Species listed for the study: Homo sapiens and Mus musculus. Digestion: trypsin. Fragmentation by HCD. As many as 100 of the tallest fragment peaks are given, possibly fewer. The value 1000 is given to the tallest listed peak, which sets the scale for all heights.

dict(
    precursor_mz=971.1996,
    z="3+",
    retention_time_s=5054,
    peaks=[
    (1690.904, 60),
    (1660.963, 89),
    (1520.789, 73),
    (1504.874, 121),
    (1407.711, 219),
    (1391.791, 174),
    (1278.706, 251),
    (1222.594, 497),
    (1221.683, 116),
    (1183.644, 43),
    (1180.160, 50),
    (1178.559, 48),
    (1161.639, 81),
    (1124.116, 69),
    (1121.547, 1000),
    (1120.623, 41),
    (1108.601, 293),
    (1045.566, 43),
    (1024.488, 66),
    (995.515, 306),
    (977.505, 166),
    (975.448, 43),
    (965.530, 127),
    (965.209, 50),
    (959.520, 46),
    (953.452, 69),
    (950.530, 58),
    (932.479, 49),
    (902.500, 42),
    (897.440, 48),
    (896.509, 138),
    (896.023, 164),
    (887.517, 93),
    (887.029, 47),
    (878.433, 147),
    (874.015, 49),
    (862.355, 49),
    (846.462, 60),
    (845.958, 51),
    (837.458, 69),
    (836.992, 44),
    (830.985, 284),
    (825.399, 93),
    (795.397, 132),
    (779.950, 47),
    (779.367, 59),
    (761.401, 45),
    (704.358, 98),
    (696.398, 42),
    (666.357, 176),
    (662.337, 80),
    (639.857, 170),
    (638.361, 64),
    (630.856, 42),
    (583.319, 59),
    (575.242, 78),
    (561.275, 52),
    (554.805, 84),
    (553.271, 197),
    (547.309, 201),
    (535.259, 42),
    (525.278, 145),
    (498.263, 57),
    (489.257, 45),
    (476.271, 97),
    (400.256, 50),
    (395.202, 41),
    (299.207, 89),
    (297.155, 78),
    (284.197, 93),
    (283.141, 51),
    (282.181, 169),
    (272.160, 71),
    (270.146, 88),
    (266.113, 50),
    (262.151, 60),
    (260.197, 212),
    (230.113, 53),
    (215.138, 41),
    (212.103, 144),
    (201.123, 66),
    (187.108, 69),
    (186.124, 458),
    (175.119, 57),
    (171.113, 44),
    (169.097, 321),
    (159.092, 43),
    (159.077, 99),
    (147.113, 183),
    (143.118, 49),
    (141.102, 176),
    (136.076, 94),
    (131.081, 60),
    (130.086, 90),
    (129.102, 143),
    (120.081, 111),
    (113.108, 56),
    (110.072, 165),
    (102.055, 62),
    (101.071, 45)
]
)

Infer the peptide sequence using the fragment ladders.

The neutral mass calculated from the precursor m/z 971.1996 and charge 3+ is 2910.577 Da.

y ions: C-terminus first, starting mass water plus a proton (19.018):
y1 147.113: +128.095 = K
y2 260.197: +113.084 = L/I
y4 476.271: +216.074 = a gap that fits D + T, or E + S (order open)
y5 547.309: +71.038 = A
y6 662.337: +115.028 = D
y7 825.399: +163.062 = Y
y8 953.452: +128.053 = Q
y9 1024.488: +71.036 = A
y10 1121.547: +97.059 = P
y11 1222.594: +101.047 = T
y12 1407.711: +185.117 = K(+57.02)
y13 1520.789: +113.078 = L/I
y15 1690.904: +170.115 = a gap that fits A + V, or G + L/I (order open)
Between the last y ion and the whole peptide (MH+): 1220.68 = residues not identified by this step

Take a proton (1.007) as the start and read the b series from the N-terminus:
b2 159.077: +158.070 = a gap that fits A + S, or G + T (order open)
b3 272.160: +113.083 = L/I
b? 553.271: +281.111 = residues not identified by this step
b? 666.357: +113.086 = L/I
b? 795.397: +129.040 = E
b? 995.515: +200.118 = a gap that fits L/I + S, or T + V (order open)
b? 1108.601: +113.086 = L/I
b? 1221.683: +113.082 = L/I
b? 1278.706: +57.023 = G
b? 1391.791: +113.085 = L/I
b? 1504.874: +113.083 = L/I

Combined: <gap 158.070>L<gap 281.111>LE<gap 200.118>LLGLLK[+57.0215]TPAQYDA<gap 216.074>LK. These steps give only the mass of each gap. Leu and Ile weigh the same, so both are written L.

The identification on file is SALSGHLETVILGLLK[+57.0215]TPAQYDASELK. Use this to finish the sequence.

- SA: calculated 158.069, observed 158.070
- SGH: calculated 281.112, observed 281.111
- TV: calculated 200.116, observed 200.118
- SE: calculated 216.075, observed 216.074
The peptide's calculated mass is 2910.570 Da.

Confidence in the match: highly likely
Assigned peaks: 1121.547 y10 | 1222.594 y11 | 169.097 int(PA) | 995.515 b10 | 1108.601 b11 | 1278.706 b13 | 1407.711 y12 | 260.197 y2 | 547.309 y5 | 553.271 b6 | 147.113 y1 | 141.102 int(PA-CO) | 666.357 b7 | 1391.791 b14 | 639.857 b13^2 | 977.505 b10-H2O | 110.072 immonium H | 896.023 b17^2 | 878.433 b9-H2O | 525.278 a6 | 129.102 y1-H2O | 795.397 b8 | 965.530 precursor-NH3^3 | 1504.874 b15 | 1221.683 b12 | 159.077 b2 | 704.358 y12^2 | 476.271 y4 | 136.076 immonium Y | 284.197 int(ILG) | 825.399 y7 | 887.517 b17-NH3^2 | 130.086 y1-NH3 | 299.207 int(LK[+57.0215]) | 270.146 int(TPA) | 554.805 b11^2 | 662.337 y6 | 297.155 int(PAQ) | 575.242 int(PAQYD) | 1520.789 y13 | 272.160 b3 | 953.452 y8 | 1024.488 y9 | 201.123 int(LS) | 638.361 a7 | 102.055 immonium E | 131.081 a2 | 1690.904 y15 | 846.462 y15^2 iso1 | 950.530 y17-NH3^2 | 498.263 b10^2 | 561.275 y10^2 | 845.958 y15^2 | 1180.160 y21^2 | 400.256 int(LK[+57.0215]T) | 143.118 int(LG-CO) | 489.257 b10-H2O^2 | 101.071 immonium Q | 836.992 b16-NH3^2 | 171.113 int(LG) | 696.398 b14^2 | 902.500 y16^2 | 535.259 b6-H2O | 630.856 b13-H2O^2 | 395.202 int(LSGH)